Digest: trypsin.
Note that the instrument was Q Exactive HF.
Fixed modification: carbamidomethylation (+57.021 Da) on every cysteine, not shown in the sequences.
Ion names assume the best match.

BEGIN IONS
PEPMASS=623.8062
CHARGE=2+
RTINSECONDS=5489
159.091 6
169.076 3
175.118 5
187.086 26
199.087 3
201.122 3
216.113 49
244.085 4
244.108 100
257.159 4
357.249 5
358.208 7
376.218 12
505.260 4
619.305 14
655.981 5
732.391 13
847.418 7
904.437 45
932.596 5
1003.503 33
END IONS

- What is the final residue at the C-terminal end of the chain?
  Residue: lysine (K).

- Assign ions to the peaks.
  376.218 y3, 505.260 y4, 619.305 y5, 732.391 y6, 847.418 y7, 904.437 y8, 1003.503 y9, 244.108 b2, 257.159 y2-H2O, 358.208 y3-H2O, 216.113 a2, 159.091 imm W

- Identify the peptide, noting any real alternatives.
  GWVGDINETQK [99%]

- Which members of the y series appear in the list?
  y3, y4, y5, y6, y7, y8 and y9.